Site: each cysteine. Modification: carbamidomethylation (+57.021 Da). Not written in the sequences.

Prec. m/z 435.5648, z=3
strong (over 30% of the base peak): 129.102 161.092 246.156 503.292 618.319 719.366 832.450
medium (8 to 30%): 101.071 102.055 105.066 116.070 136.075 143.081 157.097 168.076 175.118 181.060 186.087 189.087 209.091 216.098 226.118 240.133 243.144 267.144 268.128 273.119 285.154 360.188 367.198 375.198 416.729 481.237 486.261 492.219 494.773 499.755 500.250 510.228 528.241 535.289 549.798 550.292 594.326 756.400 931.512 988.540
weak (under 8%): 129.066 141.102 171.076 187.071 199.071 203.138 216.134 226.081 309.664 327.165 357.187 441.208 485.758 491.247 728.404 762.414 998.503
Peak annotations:
175.118: y1 +R
246.156: y2 +A
375.198: y3 +E
503.292: y4 +K
618.319: y5 +D
309.664: y5²⁺
719.366: y6 +T
360.188: y6²⁺
832.450: y7 +L
416.729: y7²⁺
931.512: y8 +V
988.540: y9 +G
494.773: y9²⁺
189.087: b2 +TS
357.187: y3-H2O
486.261: y4-NH3
243.144: y4-H2O²⁺
549.798: y10-H2O²⁺
550.292: y10-NH3²⁺
171.076: b2-H2O
161.092: a2
129.102: int. GV-CO
157.097: int. GV
186.087: int. QG
216.098: int. SQ
273.119: int. SQG
285.154: int. QGV
101.071: immonium Q
102.055: immonium E
Candidates, best first:
1) TSQGVLTDKEAR (prob. 99%)
Molecular formula: C53H93N17O21
Matched intensity: 65%
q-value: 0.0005
Observed mass: 1303.673 Da
Peptide ends: one end was not made by the enzyme

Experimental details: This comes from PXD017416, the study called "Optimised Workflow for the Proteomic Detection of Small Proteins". Sample from Bacillus subtilis subsp. subtilis str. 168. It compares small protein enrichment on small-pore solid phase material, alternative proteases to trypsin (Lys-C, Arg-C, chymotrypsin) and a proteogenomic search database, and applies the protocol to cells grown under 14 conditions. Protease: trypsin. These are HCD spectra.